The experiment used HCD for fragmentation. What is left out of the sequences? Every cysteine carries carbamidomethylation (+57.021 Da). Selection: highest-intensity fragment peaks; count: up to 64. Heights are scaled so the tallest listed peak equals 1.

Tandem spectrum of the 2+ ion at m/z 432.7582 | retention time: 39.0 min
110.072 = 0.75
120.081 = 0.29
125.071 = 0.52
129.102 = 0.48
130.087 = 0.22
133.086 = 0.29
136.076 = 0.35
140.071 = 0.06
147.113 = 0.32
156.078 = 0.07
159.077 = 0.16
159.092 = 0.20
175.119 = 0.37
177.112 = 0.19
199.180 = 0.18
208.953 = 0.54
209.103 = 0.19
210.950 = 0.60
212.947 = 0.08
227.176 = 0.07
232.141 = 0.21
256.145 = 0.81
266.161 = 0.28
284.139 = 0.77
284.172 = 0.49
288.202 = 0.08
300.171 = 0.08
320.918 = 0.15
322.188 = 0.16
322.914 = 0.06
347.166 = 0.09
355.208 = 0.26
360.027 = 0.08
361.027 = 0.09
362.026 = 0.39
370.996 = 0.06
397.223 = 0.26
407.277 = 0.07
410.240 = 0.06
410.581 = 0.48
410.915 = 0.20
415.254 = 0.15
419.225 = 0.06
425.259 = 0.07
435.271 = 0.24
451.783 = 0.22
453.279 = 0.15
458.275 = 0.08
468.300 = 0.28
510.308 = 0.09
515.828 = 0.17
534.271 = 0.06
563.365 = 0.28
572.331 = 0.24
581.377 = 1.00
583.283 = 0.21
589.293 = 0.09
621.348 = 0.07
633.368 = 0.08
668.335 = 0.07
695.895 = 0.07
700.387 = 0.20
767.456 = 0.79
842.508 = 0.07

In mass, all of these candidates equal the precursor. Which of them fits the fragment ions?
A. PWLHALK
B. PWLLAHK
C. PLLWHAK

PWLLAHK, choice B.

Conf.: 0.99
Matched peaks: 581.377 (y(5)); 256.145 (a(2)); 767.456 (y(6)); 284.139 (b(2)); 110.072 (immonium H); 284.172 (y(2)); 129.102 (y(1)-H2O); 147.113 (y(1)); 266.161 (y(2)-H2O); 397.223 (b(3)); 355.208 (y(3)); 435.271 (LLAH internal); 130.087 (y(1)-NH3); 159.092 (immonium W); 700.387 (b(6)-H2O); 209.103 (AH internal); 199.180 (LL-CO internal); 322.188 (LAH internal); 510.308 (b(4)); 300.171 (WL internal); 227.176 (LL internal)